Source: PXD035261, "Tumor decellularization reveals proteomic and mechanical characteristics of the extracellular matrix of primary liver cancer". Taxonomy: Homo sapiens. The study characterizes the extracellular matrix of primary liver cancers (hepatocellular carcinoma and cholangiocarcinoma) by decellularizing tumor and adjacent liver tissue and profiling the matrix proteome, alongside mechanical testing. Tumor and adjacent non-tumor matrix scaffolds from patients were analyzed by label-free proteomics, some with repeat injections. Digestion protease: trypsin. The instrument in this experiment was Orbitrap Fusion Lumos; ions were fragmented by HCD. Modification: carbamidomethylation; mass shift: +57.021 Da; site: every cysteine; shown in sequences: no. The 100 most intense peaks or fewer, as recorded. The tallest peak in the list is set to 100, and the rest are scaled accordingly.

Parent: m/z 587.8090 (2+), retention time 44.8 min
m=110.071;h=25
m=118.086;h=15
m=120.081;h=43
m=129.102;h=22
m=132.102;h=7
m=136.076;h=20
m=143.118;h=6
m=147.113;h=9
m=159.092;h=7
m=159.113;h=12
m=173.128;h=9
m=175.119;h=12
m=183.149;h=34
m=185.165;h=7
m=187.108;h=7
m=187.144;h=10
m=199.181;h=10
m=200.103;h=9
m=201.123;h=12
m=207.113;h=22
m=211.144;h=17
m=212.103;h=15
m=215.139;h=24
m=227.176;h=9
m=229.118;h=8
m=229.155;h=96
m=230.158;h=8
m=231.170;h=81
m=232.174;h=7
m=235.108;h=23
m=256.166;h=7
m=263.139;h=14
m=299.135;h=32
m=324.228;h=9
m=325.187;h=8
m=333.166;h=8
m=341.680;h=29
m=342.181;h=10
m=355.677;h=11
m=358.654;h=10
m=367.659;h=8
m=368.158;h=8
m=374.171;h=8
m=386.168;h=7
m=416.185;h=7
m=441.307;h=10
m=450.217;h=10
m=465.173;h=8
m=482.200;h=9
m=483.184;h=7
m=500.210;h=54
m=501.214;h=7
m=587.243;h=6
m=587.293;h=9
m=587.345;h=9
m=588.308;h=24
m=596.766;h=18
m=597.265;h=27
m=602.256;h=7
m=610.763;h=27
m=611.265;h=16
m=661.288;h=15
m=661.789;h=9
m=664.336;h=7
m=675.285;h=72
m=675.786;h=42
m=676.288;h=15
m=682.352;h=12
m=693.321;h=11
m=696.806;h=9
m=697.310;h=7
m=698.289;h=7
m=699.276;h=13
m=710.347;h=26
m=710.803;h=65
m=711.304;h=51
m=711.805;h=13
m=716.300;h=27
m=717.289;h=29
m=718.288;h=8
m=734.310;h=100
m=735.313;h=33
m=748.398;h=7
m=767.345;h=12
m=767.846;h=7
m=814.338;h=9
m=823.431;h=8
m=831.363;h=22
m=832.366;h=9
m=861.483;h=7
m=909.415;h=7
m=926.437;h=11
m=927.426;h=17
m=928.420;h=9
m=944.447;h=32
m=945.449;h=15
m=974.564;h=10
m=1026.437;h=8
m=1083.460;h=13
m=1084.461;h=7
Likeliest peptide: FSPNSSNPIIV
Estimated probability: 99%
Could also be: none found
Monoisotopic mass: 1173.6030 Da; Bond coverage: 5 of 10; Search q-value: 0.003; From protein: Small ribosomal subunit protein RACK1 (RACK1, P63244); Protein's organism: Homo sapiens; Observed mass: 1173.603 Da; Termini: one end was not made by the enzyme; Order not fixed by the main ion series: F1-S2, P3-N7
What each peak is:
118.086 → y1+
231.170 → y2+
441.307 → y4+
235.108 → b2+
734.310 → b7+
831.363 → b8+
944.447 → b9+
602.256 → b6-H2O+
716.300 → b7-H2O+
717.289 → b7-NH3+
814.338 → b8-NH3+
926.437 → b9-H2O+
927.426 → b9-NH3+
207.113 → a2+
299.135 → internal SPN
324.228 → internal PII
325.187 → internal NPI
386.168 → internal SPNS
500.210 → internal PNSSN
597.265 → internal PNSSNP
120.081 → imm F
232.174 → y2+ M+1
501.214 → internal PNSSN M+1
718.288 → b7-NH3+ M+1
735.313 → b7+ M+1
832.366 → b8+ M+1
945.449 → b9+ M+1